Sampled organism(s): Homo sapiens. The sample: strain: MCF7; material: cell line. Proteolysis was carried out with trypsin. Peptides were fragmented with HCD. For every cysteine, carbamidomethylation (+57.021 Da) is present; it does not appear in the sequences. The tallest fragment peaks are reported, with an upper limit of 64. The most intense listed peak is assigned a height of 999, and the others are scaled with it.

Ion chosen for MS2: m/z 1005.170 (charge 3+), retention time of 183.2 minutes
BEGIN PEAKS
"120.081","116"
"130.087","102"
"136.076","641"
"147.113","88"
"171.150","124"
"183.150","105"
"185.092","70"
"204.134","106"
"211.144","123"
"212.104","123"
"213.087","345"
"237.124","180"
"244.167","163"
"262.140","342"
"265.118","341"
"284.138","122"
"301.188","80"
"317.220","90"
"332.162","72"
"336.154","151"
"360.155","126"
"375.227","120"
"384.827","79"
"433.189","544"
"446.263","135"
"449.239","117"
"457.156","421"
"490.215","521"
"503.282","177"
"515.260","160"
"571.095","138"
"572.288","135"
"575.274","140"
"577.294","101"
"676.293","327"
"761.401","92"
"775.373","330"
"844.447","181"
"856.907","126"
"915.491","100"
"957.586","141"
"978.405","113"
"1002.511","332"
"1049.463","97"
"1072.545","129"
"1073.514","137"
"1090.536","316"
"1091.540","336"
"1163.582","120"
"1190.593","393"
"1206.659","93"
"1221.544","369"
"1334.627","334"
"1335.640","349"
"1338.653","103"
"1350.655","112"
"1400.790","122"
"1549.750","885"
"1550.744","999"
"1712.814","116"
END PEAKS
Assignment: TYALQLANTNPLYPDFSTSANNIQIDK at M+1 - favoured; alternatively TYALQLAN(+0.98)TNPLYPDFSTSANNIQIDK - outside chance; alternatively TYALQLANTN(+0.98)PLYPDFSTSANNIQIDK - outside chance
Taxon: Homo sapiens
Annotated peaks, taking the likeliest candidate:
BEGIN PEAKS
"120.081","116" = F immonium
"130.087","102" = y1-17
"136.076","641" = Y immonium
"147.113","88" = y1
"171.150","124" = none
"183.150","105" = internal-PL-28
"185.092","70" = internal-PD-28
"204.134","106" = none
"211.144","123" = internal-PL
"212.104","123" = internal-NP
"213.087","345" = internal-PD
"237.124","180" = a2
"244.167","163" = none
"262.140","342" = y2
"265.118","341" = b2
"284.138","122" = none
"301.188","80" = none
"317.220","90" = none
"332.162","72" = none
"336.154","151" = b3
"360.155","126" = internal-PDF
"375.227","120" = y3
"384.827","79" = none
"433.189","544" = none
"446.263","135" = none
"449.239","117" = b4
"457.156","421" = none
"490.215","521" = none
"503.282","177" = y4
"515.260","160" = none
"571.095","138" = none
"572.288","135" = none
"575.274","140" = none
"577.294","101" = b5
"676.293","327" = none
"761.401","92" = none
"775.373","330" = y14^2
"844.447","181" = y7
"856.907","126" = y15^2
"915.491","100" = y8
"957.586","141" = none
"978.405","113" = none
"1002.511","332" = y9
"1049.463","97" = none
"1072.545","129" = b10-18
"1073.514","137" = b10-17
"1090.536","316" = b10
"1091.540","336" = b10 13C
"1163.582","120" = none
"1190.593","393" = y11
"1206.659","93" = none
"1221.544","369" = none
"1334.627","334" = none
"1335.640","349" = none
"1338.653","103" = none
"1350.655","112" = none
"1400.790","122" = none
"1549.750","885" = y14
"1550.744","999" = y14 13C
"1712.814","116" = y15
END PEAKS